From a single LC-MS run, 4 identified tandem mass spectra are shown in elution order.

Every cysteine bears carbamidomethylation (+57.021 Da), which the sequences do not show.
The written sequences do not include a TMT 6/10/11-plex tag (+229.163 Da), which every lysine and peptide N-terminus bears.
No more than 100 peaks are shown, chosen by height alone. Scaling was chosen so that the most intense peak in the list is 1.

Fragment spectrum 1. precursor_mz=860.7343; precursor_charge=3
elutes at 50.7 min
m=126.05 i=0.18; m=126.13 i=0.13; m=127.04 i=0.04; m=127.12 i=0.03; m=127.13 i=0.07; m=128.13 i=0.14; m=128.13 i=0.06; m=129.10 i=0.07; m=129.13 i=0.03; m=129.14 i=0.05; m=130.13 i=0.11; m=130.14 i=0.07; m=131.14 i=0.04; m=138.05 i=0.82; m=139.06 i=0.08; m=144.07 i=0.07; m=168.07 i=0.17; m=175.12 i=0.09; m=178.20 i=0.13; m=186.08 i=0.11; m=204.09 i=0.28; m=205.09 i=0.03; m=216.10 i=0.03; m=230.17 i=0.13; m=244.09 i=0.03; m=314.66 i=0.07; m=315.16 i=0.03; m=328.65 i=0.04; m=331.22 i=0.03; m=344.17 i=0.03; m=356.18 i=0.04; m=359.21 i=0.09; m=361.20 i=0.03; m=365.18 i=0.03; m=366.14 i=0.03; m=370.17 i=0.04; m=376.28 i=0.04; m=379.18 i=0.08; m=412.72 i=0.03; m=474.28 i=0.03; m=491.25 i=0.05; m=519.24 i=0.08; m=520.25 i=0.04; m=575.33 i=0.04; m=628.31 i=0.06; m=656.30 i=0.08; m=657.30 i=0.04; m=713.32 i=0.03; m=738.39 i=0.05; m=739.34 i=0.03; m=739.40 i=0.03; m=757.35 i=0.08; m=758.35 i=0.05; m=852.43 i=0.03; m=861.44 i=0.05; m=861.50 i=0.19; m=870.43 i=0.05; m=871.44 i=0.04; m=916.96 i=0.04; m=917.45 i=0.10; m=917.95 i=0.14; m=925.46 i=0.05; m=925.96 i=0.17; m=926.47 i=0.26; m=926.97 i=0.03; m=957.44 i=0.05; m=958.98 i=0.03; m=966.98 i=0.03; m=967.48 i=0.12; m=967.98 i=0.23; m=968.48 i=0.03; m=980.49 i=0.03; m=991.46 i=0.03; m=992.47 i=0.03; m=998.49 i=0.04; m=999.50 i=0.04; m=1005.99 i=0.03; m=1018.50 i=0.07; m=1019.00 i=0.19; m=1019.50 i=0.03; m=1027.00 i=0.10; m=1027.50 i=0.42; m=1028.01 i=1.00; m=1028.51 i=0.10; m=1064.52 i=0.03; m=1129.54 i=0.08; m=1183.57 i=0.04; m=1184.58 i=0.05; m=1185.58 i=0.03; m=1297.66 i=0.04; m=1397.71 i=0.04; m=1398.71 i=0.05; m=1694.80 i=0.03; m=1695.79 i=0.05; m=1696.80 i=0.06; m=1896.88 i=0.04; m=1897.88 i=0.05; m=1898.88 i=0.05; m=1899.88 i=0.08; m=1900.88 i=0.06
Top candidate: ECHTIQN[Glycan:HexNAc2Hex2]YTLWR (confidence 90%)
Annotated peaks: y1 = 175.12, y2 = 361.20, y3 = 474.28, y4 = 575.33, y5 = 738.39, y6 = 852.43, y7 = 980.49, b1 = 359.21, b2 = 519.24, b3 = 656.30, b3^2+ = 328.65, b4 = 757.35, b4^2+ = 379.18, b5 = 870.43, b6 = 998.49, y2-NH3 = 344.17, b4-H2O = 739.34, b4-H2O^2+ = 370.17, a1 = 331.22, a2 = 491.25, a3 = 628.31, HexNAc fragment oxonium = 138.05, HexNAc fragment oxonium = 144.07, HexNAc-2H2O oxonium = 168.07, HexNAc-H2O oxonium = 186.08, HexNAc oxonium = 204.09, HexHexNAc oxonium = 366.14, Y0^2+ = 925.46, Y1^2+ = 1027.00, tag ion = 230.17, reporter ion = 126.13, reporter ion = 127.12, reporter ion = 127.13, reporter ion = 128.13, reporter ion = 128.13, reporter ion = 129.13, reporter ion = 129.14, reporter ion = 130.13, reporter ion = 130.14, reporter ion = 131.14, HexNAc fragment oxonium iso1 = 139.06, HexNAc oxonium iso1 = 205.09, b2 iso1 = 520.25, b3 iso1 = 657.30, y5 iso1 = 739.40, b4 iso1 = 758.35, b5 iso1 = 871.44, b6 iso1 = 999.50

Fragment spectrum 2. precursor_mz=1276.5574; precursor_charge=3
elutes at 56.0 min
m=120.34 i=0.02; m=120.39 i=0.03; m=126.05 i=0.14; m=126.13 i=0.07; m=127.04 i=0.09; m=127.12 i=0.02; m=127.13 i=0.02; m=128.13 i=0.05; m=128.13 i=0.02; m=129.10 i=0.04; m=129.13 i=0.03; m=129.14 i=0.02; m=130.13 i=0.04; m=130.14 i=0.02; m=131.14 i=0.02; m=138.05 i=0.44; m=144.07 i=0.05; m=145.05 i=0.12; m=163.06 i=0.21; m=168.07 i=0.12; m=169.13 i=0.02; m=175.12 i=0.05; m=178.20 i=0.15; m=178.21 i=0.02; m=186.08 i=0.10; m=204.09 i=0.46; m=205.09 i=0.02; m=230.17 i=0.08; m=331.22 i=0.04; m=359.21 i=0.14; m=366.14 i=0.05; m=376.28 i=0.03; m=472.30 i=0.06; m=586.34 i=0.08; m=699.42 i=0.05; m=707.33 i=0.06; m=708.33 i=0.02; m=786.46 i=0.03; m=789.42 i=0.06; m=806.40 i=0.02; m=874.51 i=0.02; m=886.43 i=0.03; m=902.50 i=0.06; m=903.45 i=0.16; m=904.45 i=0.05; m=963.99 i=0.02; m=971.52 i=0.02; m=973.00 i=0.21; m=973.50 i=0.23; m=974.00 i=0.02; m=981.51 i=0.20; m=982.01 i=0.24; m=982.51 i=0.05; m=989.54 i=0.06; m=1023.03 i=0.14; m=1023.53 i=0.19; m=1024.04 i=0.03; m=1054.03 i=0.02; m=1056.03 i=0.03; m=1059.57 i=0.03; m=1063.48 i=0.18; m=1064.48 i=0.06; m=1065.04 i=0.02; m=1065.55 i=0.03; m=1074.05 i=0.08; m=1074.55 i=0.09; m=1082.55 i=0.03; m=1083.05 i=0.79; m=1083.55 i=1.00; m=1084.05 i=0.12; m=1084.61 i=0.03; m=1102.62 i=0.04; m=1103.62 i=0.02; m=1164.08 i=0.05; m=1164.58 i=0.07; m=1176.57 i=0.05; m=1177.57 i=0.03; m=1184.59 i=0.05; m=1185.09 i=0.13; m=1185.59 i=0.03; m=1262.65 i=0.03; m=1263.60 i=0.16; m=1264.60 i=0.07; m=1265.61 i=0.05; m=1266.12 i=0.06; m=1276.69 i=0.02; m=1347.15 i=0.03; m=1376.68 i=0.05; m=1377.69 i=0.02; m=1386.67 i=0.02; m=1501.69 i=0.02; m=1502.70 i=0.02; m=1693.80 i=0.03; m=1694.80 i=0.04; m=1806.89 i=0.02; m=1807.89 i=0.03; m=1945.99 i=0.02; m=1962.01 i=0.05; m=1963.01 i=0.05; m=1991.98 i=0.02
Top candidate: ELN[Glycan:HexNAc2Hex9]ISICPVSQTSER with an M+1 precursor (confidence 90%)
Annotated peaks: y1 = 175.12, y6 = 707.33, y7 = 806.40, y8 = 903.45, y9 = 1063.48, y10 = 1176.57, y11 = 1263.60, y12 = 1376.68, b1 = 359.21, b2 = 472.30, b3 = 586.34, b4 = 699.42, b5 = 786.46, b7 = 1059.57, y8-NH3 = 886.43, a1 = 331.22, HexNAc fragment oxonium = 138.05, HexNAc fragment oxonium = 144.07, HexNAc-2H2O oxonium = 168.07, HexNAc-H2O oxonium = 186.08, HexNAc oxonium = 204.09, HexHexNAc oxonium = 366.14, Y0^2+ = 981.51, Y1^2+ = 1083.05, Y2^2+ = 1184.59, Y0 = 1962.01, tag ion = 230.17, reporter ion = 126.13, reporter ion = 127.12, reporter ion = 127.13, reporter ion = 128.13, reporter ion = 128.13, reporter ion = 129.13, reporter ion = 129.14, reporter ion = 130.13, reporter ion = 130.14, reporter ion = 131.14, HexNAc oxonium iso1 = 205.09, y6 iso1 = 708.33, y8 iso1 = 904.45, Y0^2+ iso1 = 982.01, Y0^2+ iso2 = 982.51, y9 iso1 = 1064.48, Y1^2+ iso1 = 1083.55, Y1^2+ iso2 = 1084.05, y10 iso1 = 1177.57, Y2^2+ iso1 = 1185.09, Y2^2+ iso2 = 1185.59, y11 iso1 = 1264.60, y11 iso2 = 1265.61, y12 iso1 = 1377.69, Y0 iso1 = 1963.01

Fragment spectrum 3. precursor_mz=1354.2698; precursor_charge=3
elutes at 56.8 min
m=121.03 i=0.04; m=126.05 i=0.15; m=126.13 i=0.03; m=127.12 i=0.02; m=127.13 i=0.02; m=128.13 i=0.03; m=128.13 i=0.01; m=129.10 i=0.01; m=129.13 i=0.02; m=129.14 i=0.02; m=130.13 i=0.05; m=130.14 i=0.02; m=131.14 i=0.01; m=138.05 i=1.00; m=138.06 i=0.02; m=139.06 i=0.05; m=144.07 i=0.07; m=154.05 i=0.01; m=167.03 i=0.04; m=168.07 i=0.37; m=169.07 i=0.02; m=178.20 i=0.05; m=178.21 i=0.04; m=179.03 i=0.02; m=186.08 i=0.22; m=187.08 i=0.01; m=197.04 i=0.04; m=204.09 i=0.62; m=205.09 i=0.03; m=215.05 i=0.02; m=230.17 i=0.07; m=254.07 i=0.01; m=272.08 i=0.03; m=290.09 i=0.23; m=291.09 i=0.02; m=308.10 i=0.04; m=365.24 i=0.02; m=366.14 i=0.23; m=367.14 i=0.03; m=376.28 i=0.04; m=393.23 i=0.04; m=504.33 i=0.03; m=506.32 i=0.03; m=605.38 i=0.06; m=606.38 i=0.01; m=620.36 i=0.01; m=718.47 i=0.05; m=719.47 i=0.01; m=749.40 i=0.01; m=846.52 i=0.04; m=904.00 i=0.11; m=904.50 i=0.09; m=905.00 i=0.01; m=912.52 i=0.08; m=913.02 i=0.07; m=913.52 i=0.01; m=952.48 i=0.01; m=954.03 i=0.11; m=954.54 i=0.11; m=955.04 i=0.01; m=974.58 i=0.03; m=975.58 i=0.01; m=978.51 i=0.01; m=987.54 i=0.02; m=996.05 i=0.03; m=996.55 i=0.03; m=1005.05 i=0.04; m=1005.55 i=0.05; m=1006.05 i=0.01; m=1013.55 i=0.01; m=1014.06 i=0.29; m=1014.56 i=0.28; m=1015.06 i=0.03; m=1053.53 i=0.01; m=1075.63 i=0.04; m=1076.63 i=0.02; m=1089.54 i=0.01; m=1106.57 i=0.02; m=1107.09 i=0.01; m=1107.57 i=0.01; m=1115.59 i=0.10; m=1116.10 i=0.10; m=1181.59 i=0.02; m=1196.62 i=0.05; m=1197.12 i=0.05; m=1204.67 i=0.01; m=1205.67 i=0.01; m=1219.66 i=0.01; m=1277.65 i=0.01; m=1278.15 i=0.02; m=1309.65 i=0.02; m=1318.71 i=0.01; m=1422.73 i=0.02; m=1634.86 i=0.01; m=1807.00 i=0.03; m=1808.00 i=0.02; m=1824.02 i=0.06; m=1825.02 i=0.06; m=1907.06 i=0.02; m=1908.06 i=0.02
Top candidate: YLN[Glycan:HexNAc4Hex5NeuGc2]ETQQLTQK (confidence 90%)
Annotated peaks: y1 = 376.28, y2 = 504.33, y3 = 605.38, y4 = 718.47, y5 = 846.52, y6 = 974.58, y7 = 1075.63, y8 = 1204.67, y9 = 1318.71, b1 = 393.23, b2 = 506.32, b3 = 620.36, b4 = 749.40, b6 = 978.51, b7 = 1106.57, b8 = 1219.66, b7-NH3 = 1089.54, a1 = 365.24, HexNAc fragment oxonium = 138.05, HexNAc fragment oxonium = 144.07, HexNAc-2H2O oxonium = 168.07, HexNAc-H2O oxonium = 186.08, HexNAc oxonium = 204.09, NeuGc-H2O oxonium = 290.09, NeuGc oxonium = 308.10, HexHexNAc oxonium = 366.14, Y0^2+ = 912.52, Y1^2+ = 1014.06, Y2^2+ = 1115.59, Y3^2+ = 1196.62, Y4^2+ = 1277.65, Y0 = 1824.02, tag ion = 230.17, reporter ion = 126.13, reporter ion = 127.12, reporter ion = 127.13, reporter ion = 128.13, reporter ion = 128.13, reporter ion = 129.13, reporter ion = 129.14, reporter ion = 130.13, reporter ion = 130.14, reporter ion = 131.14, HexNAc fragment oxonium iso1 = 139.06, HexNAc-2H2O oxonium iso1 = 169.07, HexNAc-H2O oxonium iso1 = 187.08, HexNAc oxonium iso1 = 205.09, NeuGc-H2O oxonium iso1 = 291.09, HexHexNAc oxonium iso1 = 367.14, y3 iso1 = 606.38, y4 iso1 = 719.47, Y0^2+ iso1 = 913.02, Y0^2+ iso2 = 913.52, y6 iso1 = 975.58, Y1^2+ iso1 = 1014.56, Y1^2+ iso2 = 1015.06, y7 iso1 = 1076.63, b7 iso1 = 1107.57, Y2^2+ iso1 = 1116.10, Y3^2+ iso1 = 1197.12, y8 iso1 = 1205.67, Y4^2+ iso1 = 1278.15, Y0 iso1 = 1825.02

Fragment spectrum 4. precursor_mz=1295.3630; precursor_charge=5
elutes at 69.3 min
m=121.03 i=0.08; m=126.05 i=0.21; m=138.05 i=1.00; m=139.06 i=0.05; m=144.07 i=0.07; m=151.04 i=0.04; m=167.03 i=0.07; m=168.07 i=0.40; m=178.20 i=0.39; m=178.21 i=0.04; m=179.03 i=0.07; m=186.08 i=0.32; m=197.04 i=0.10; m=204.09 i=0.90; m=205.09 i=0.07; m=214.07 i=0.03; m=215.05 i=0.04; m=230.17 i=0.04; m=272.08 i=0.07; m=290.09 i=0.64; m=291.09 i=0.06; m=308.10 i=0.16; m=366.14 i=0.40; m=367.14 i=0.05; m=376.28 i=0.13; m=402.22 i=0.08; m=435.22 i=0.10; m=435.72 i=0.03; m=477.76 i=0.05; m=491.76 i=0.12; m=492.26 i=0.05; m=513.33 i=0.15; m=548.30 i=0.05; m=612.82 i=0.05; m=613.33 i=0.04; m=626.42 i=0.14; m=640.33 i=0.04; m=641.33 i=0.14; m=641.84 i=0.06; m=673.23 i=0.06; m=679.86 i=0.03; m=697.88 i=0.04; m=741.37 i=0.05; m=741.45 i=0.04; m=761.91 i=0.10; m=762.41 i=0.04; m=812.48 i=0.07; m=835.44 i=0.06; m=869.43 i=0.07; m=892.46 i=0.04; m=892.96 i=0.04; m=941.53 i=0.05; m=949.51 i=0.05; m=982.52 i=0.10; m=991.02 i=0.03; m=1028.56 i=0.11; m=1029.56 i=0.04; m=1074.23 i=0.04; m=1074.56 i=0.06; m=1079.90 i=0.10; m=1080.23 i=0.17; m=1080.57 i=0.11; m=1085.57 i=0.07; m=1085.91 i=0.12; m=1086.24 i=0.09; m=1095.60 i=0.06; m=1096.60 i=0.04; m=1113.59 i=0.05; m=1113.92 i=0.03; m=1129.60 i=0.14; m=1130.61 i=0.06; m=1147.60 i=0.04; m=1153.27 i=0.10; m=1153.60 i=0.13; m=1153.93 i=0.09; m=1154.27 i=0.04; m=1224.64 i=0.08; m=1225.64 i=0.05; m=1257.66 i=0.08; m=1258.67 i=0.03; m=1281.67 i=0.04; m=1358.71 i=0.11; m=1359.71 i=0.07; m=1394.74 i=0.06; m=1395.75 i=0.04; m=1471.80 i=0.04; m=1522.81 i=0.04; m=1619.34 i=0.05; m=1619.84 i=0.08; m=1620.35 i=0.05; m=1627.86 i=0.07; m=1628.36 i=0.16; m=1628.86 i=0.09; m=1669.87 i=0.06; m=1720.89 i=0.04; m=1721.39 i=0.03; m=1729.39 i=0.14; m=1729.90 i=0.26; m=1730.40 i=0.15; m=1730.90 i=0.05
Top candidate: GDTHTQILEGLQFN[Glycan:HexNAc5Hex6NeuGc4]LTQTSEADIHK with an M+2 precursor (confidence 90%)
Annotated peaks: y1 = 376.28, y2 = 513.33, y3 = 626.42, y4 = 741.45, y5 = 812.48, y6 = 941.53, y7 = 1028.56, y8 = 1129.60, y9 = 1257.66, y10 = 1358.71, y10^2+ = 679.86, y11 = 1471.80, b2 = 402.22, b4 = 640.33, b5 = 741.37, b6 = 869.43, b6^2+ = 435.22, b7 = 982.52, b7^2+ = 491.76, b8 = 1095.60, b8^2+ = 548.30, b9 = 1224.64, b9^2+ = 612.82, b10 = 1281.67, b10^2+ = 641.33, b11 = 1394.74, b11^2+ = 697.88, b12 = 1522.81, b12^2+ = 761.91, b13 = 1669.87, b13^2+ = 835.44, b14^2+ = 892.46, b16-NH3^2+ = 991.02, HexNAc fragment oxonium = 138.05, HexNAc fragment oxonium = 144.07, HexNAc-2H2O oxonium = 168.07, HexNAc-H2O oxonium = 186.08, HexNAc oxonium = 204.09, NeuGc-H2O oxonium = 290.09, NeuGc oxonium = 308.10, HexHexNAc oxonium = 366.14, Y0^3+ = 1085.57, Y1^3+ = 1153.27, Y0^2+ = 1627.86, Y1^2+ = 1729.39, tag ion = 230.17, HexNAc fragment oxonium iso1 = 139.06, HexNAc oxonium iso1 = 205.09, NeuGc-H2O oxonium iso1 = 291.09, HexHexNAc oxonium iso1 = 367.14, b6^2+ iso1 = 435.72, b7^2+ iso1 = 492.26, b9^2+ iso1 = 613.33, b10^2+ iso1 = 641.84, b12^2+ iso1 = 762.41, b14^2+ iso1 = 892.96, y7 iso1 = 1029.56, Y0^3+ iso1 = 1085.91, Y0^3+ iso2 = 1086.24, b8 iso1 = 1096.60, y8 iso1 = 1130.61, Y1^3+ iso1 = 1153.60, Y1^3+ iso2 = 1153.93, Y1^3+ iso3 = 1154.27, b9 iso1 = 1225.64, y9 iso1 = 1258.67, y10 iso1 = 1359.71, b11 iso1 = 1395.75, Y0^2+ iso1 = 1628.36, Y0^2+ iso2 = 1628.86, Y1^2+ iso1 = 1729.90, Y1^2+ iso2 = 1730.40, Y1^2+ iso3 = 1730.90

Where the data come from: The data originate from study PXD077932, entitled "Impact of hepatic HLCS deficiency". The sample analysed here came from Mus musculus. Sample details: run type: fraction series; material: liver; genotype: Hlcs floxed; time: 24 h fasted; tmt mix: eGFP-injected control and iCre-injected Hlcs liver knockout; fraction: 14. The proteins had been digested by trypsin. Measured on Orbitrap Fusion Lumos (HCD).